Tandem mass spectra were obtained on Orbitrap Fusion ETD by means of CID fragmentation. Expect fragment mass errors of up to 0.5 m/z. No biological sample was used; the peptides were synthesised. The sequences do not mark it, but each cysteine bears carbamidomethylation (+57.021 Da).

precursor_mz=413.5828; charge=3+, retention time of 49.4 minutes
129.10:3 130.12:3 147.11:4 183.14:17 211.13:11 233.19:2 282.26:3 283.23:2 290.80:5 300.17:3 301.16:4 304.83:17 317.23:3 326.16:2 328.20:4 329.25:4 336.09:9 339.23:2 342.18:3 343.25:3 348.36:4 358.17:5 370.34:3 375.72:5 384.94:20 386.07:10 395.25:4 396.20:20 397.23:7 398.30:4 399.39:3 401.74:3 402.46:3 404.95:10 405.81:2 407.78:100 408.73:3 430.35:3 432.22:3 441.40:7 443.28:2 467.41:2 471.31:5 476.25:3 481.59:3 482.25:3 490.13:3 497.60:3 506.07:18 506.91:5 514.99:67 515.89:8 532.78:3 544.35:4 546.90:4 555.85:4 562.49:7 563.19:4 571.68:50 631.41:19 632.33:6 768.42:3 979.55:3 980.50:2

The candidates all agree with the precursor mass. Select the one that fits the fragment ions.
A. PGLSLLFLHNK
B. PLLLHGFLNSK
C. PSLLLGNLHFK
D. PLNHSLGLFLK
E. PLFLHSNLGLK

Option E, PLFLHSNLGLK. The counts of b and y ions that match are 7 for A, 9 for B, 7 for C, 8 for D and 20 for E.

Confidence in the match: very strong
Annotation:
* 407.78 = p-H2O 3+
* 514.99 = y9 2+
* 571.68 = y10 2+
* 396.20 = b7-H2O 2+
* 384.94 = y7 2+
* 631.41 = y6
* 506.07 = y9-H2O 2+
* 183.14 = a2
* 304.83 = b5 2+
* 211.13 = b2
* 404.95 = b7 2+
* 441.40 = y8 2+
* 632.33 = y6 M+1
* 471.31 = b4
* 358.17 = b3
* 546.90 = b10 2+
* 348.36 = b6 2+
* 147.11 = y1
* 544.35 = y5
* 979.55 = b9
* 768.42 = y7
* 317.23 = y3
* 430.35 = y4
* 980.50 = b9 M+1